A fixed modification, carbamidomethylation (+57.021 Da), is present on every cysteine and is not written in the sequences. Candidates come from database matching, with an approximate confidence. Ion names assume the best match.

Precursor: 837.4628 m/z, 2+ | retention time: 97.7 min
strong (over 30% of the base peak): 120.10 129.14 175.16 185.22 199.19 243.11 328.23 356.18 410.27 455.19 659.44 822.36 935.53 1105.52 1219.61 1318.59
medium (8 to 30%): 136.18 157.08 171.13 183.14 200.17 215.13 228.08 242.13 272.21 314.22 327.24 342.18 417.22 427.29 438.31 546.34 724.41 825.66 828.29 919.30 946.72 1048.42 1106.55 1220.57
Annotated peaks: 175.16: y1, 417.22: y3, 546.34: y4, 659.44: y5, 822.36: y6, 935.53: y7, 1048.42: y8, 1105.52: y9, 1219.61: y10, 1318.59: y11, 129.14: b2, 243.11: b3, 356.18: b4, 455.19: b5, 157.08: y1-18, 438.31: b5-17, 215.13: a3, 328.23: a4, 427.29: a5, 828.29: prec-18^2+, 136.18: imm Y, 1106.55: y9 isotope, 1220.57: y10 isotope
Hits:
1. GANLVNGLLYIELER: 0.99
Mods: none | Molecular formula: C75H124N20O23 | Theoretical neutral mass: 1672.9148 Da | Precursor error: -2.3 ppm | Precursor neutral mass: 1672.911 Da | Stretches of unproven order: G1-A2, L13-E14

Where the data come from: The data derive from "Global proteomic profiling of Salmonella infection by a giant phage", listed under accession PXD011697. The biological material was derived from Salmonella phage SPN3US. Recorded for this sample: material: cells; medium: M9CA medium with glucose. Protein cleavage by trypsin. The peptides were measured on Orbitrap Fusion Lumos. Fragment m/z values are accurate only to about 0.5.